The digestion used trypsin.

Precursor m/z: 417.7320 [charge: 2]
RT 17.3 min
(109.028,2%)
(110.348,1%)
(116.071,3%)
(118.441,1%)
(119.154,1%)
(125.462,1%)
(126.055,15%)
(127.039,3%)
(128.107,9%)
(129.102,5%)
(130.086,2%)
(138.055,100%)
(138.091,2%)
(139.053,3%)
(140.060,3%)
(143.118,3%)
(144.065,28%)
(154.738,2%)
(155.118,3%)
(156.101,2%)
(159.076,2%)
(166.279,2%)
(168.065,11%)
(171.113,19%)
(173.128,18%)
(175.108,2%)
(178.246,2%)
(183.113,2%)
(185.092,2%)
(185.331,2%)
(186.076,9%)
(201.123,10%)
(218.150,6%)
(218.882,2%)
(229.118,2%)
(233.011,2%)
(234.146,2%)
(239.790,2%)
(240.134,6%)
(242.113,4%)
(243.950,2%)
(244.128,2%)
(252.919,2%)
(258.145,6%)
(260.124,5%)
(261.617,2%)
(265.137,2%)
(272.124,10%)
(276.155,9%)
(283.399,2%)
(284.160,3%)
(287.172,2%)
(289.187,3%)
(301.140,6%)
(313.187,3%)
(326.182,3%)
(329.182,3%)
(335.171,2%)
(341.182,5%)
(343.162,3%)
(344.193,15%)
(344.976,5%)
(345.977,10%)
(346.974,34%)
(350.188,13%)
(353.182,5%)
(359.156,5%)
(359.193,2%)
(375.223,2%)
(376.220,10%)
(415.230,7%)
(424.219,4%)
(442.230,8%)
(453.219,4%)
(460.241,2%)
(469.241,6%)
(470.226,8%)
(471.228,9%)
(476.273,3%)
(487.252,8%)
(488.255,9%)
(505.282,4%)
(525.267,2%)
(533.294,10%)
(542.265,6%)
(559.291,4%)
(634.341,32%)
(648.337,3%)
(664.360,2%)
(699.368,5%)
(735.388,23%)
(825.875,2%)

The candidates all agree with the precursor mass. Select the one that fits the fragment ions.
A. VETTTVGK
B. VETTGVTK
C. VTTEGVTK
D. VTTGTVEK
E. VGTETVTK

VTTGTVEK, candidate D. Ion types: b and y; matched: 2 for A, 2 for B, 4 for C, 9 for D and 2 for E.

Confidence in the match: 0.99
Annotation: 276.155 y2; 375.223 y3; 476.273 y4; 533.294 y5; 634.341 y6; 735.388 y7; 201.123 b2; 359.193 b4; 460.241 b5; 129.102 y1-18; 130.086 y1-17; 258.145 y2-18; 183.113 b2-18; 284.160 b3-18; 341.182 b4-18; 442.230 b5-18; 173.128 a2; 242.113 int TTG-18; 260.124 int TTG